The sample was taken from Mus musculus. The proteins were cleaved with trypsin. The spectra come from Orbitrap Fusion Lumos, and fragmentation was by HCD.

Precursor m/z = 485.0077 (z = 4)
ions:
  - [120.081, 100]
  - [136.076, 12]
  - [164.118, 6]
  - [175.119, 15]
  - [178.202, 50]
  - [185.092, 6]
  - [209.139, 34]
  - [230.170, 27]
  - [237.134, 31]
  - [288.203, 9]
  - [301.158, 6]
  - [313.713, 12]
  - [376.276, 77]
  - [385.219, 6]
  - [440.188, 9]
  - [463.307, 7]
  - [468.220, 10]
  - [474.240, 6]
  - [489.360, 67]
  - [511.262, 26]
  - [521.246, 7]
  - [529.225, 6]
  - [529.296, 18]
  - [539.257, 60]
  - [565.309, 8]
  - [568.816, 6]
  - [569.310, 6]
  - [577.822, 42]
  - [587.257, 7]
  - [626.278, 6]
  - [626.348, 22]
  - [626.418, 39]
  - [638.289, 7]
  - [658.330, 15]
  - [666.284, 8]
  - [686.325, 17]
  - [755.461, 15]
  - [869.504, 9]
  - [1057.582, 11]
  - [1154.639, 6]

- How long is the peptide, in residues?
  Peptide length = 16 residues.

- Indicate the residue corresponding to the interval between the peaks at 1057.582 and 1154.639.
  They sit 97.057 apart, and that matches proline (P) (residue mass 97.053).

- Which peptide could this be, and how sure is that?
  * HVSSGAFPPSTNEHLK(+229.16)	99%

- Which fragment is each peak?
  immonium F at 120.081, int. PS at 185.092, a2 at 209.139, tag ion at 230.170, b2 at 237.134, y3++ at 313.713, y1 at 376.276, b5 at 468.220, y2 at 489.360, a6 at 511.262, b15+++ at 521.246, int. PSTNE at 529.225, y7++ at 529.296, b6 at 539.257, y8-H2O++ at 568.816, y8-NH3++ at 569.310, y8++ at 577.822, int. PPSTNE at 626.278, y9++ at 626.348, y3 at 626.418, a7 at 658.330, int. PSTNEH at 666.284, b7 at 686.325, y4 at 755.461, y5 at 869.504, y7 at 1057.582, y8 at 1154.639

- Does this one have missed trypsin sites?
  No.

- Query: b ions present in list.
  b2, b5, b6, b7 and b15.

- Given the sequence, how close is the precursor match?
  The m/z should be 485.0074 in theory, so the error is +0.6 ppm.

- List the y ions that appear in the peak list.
  y1, y2, y3, y4, y5, y7, y8 and y9.